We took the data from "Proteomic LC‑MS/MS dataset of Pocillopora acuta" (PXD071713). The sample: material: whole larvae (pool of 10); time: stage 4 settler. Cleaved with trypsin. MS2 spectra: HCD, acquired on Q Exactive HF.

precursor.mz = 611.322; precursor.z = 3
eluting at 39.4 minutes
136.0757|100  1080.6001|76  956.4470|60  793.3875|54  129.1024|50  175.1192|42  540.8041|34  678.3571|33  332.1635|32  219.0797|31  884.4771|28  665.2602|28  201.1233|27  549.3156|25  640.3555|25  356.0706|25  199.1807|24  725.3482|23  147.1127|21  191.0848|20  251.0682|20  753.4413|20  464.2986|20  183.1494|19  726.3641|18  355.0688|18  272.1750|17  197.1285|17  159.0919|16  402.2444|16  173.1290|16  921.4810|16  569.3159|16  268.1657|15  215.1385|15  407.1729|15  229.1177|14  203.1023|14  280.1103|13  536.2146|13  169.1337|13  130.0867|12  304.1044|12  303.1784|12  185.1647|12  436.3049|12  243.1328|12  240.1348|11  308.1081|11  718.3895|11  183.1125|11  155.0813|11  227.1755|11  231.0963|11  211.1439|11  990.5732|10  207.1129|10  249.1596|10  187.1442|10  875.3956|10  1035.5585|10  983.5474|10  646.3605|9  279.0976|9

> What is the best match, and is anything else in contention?
M(+15.99)ALYGSIPVMIAHSVAR
Estimated probability: 0.99

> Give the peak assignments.
- imm. Y, 136.0757
- b2-CH4SO, 155.0813
- y1, 175.1192
- a2, 191.0848
- b2, 219.0797
- b3-CH4SO, 268.1657
- b3, 332.1635
- y10++, 540.8041
- y5, 569.3159
- y6, 640.3555
- y7, 753.4413
- y8, 884.4771
- y9, 983.5474
- y10, 1080.6001

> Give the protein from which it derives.
Glucosidase II subunit alpha (pdam_00017684, A0A3M6TBU7, Pocillopora damicornis), residues 340 to 356 (shared; other genes: 1).